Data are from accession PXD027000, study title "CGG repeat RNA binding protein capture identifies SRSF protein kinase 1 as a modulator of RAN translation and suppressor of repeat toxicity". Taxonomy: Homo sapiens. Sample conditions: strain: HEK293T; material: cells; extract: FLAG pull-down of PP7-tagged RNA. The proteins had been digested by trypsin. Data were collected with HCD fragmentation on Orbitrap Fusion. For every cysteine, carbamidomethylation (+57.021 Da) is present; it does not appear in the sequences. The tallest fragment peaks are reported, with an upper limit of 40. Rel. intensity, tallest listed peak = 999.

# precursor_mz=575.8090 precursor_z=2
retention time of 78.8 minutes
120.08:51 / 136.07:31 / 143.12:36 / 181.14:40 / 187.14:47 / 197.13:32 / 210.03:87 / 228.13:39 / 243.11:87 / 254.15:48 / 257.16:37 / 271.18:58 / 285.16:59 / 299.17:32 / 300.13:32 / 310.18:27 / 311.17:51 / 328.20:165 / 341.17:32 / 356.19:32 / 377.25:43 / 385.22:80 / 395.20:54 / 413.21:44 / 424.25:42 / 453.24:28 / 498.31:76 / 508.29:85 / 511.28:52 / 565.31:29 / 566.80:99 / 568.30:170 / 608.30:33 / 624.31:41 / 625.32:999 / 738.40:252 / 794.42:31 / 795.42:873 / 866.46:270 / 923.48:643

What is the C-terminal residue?
R, arginine.

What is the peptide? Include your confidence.
GGIGAGLGGGLCR(+6.02) (confidence 99%)

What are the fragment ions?
- y(1), 181.14
- b(3), 228.13
- a(4), 257.16
- b(4), 285.16
- int. GIGA, 299.17
- a(5), 328.20
- y(2), 341.17
- b(5), 356.19
- a(6), 385.22
- b(6)-H2O, 395.20
- b(6), 413.21
- b(7)-H2O, 508.29
- y(4), 511.28
- b(8)-H2O, 565.31
- precursor-H2O²⁺, 566.80
- y(5), 568.30
- y(6)-NH3, 608.30
- y(6), 625.32
- y(7), 738.40
- y(8), 795.42
- y(9), 866.46
- y(10), 923.48

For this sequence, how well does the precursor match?
m/z calculated: 575.8083. Resulting error: +1.3 ppm.